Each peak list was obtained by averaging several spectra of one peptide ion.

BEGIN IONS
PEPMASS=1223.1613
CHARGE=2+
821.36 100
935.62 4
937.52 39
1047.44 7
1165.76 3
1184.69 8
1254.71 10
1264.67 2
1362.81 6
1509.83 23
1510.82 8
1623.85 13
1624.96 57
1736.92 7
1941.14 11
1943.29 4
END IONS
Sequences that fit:
  [+304.2054]-TVGFLDFVAGSLIPFC[+57.0215]LER (fairly confident, 90%)
Molecular formula: C107[13C]7H177N26[15N]O30S
Organism: Arabidopsis thaliana
Residues the ladder does not order: T1-V2, G3-F4, F7-A9, G10-S11, P14-R19
Fragment matches:
821.36	y6
1047.44	y8
1623.85	y14
1736.92	y15
1941.14	y17
937.52	b6
1254.71	b9
1624.96	b13
1165.76	b8-H2O

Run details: Organism of origin: Arabidopsis thaliana. The fragmentation method was CID. Low-resolution MS/MS; allow 0.5 m/z on fragment masses.